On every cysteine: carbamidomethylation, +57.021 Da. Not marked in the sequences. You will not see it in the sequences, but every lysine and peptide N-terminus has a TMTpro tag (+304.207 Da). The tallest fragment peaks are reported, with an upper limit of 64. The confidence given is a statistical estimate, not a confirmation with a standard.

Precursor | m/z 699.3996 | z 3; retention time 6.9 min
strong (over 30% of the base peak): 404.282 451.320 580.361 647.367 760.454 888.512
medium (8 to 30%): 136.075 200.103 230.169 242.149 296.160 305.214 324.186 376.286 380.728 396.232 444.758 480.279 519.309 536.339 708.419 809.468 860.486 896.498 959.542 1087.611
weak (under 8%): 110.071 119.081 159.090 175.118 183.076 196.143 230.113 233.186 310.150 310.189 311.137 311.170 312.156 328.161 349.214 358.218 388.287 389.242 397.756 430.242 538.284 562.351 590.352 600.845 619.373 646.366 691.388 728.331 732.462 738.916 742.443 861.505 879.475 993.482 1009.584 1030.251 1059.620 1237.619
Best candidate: VDQLQAQLSTQEK
Confidence: firm, 99%
Next best: none
Formula: C78[13C]14H156N20[15N]4O30 | Mass error: -0.0 ppm | Matched intensity: 68% | Cleavages seen: 12 of 12 | Protein: Calcium-binding and coiled-coil domain-containing protein 2 (CALCOCO2, Q13137) | Organism: Homo sapiens
What each peak is:
200.10 → internal-QA
230.11 → internal-TQ
242.15 → internal-QL
305.21 → tag ion
328.16 → internal-QAQ
376.29 → a1
396.23 → y4-H2O++
404.28 → b1
451.32 → y1
519.31 → b2
562.35 → y2-H2O
580.36 → y2
619.37 → a3
647.37 → b3
691.39 → y3-NH3
708.42 → y3
742.44 → b4-H2O
760.45 → b4
809.47 → y4
879.48 → y5-NH3
888.51 → b5
896.50 → y5
959.54 → b6
1009.58 → y6
1087.61 → b7

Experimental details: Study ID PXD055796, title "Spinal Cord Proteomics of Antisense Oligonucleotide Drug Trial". Biological source: Homo sapiens. Sample conditions: run type: fraction series; material: spinal cord tissue; extract: high-pH reversed-phase peptide fraction; fraction: 86. Digest: trypsin. MS/MS on Orbitrap Astral, fragmentation by HCD.